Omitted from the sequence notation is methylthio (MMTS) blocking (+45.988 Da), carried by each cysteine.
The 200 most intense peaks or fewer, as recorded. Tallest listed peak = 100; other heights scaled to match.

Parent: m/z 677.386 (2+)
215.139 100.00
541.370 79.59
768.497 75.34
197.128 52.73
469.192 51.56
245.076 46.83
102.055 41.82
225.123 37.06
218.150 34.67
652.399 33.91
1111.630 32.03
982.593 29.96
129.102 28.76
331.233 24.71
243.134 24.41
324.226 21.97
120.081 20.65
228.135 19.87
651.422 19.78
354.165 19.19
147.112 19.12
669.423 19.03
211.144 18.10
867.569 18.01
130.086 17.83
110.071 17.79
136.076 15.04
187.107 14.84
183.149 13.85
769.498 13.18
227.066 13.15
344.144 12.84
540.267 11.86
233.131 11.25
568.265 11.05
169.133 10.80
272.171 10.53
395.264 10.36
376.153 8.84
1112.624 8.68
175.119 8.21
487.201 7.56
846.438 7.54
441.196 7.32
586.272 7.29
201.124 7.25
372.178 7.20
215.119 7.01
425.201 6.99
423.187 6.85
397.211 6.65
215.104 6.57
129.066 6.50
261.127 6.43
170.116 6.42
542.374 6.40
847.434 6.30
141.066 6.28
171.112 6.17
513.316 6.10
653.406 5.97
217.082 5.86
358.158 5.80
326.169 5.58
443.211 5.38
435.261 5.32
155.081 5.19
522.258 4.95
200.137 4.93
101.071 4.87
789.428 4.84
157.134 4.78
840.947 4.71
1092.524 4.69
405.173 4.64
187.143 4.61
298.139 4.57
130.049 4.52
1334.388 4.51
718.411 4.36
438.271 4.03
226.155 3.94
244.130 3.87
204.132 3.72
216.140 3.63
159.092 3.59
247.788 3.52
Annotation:
* 101.071 = imm(Q)
* 102.055 = a1
* 129.102 = y1-H2O
* 130.086 = y1-NH3
* 147.112 = y1
* 183.149 = internal-PI-CO
* 187.107 = internal-DV-CO
* 200.137 = y2-H2O
* 201.124 = y2-NH3
* 211.144 = internal-PI
* 215.104 = internal-DV
* 215.139 = a2
* 216.140 = a2+i
* 217.082 = internal-ED-CO
* 218.150 = y2
* 225.123 = b2-H2O
* 227.066 = internal-ED-H2O
* 228.135 = internal-VQ
* 243.134 = b2
* 245.076 = internal-ED
* 324.226 = internal-PII
* 331.233 = y3
* 344.144 = internal-EDV
* 354.165 = b3-H2O
* 358.158 = internal-LED
* 372.178 = b3
* 395.264 = internal-PIIA
* 438.271 = internal-VQPI
* 443.211 = internal-EDVV
* 469.192 = b4-H2O
* 487.201 = b4
* 541.370 = y5
* 542.374 = y5+i
* 568.265 = b5-H2O
* 586.272 = b5
* 652.399 = y6-NH3
* 653.406 = y6-NH3+i
* 669.423 = y6
* 768.497 = y7
* 769.498 = y7+i
* 867.569 = y8
* 982.593 = y9
* 1111.630 = y10
* 1112.624 = y10+i
Leading candidate: ELEDVVQPIIAK
Conf.: 0.99
Also possible: -
Modified residues: none; Backbone bonds with an ion: 9 of 11

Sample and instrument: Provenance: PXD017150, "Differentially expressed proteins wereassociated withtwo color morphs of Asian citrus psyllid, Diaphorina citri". Sample species: Diaphorina citri. Enzyme: trypsin. These spectra were measured on Q Exactive.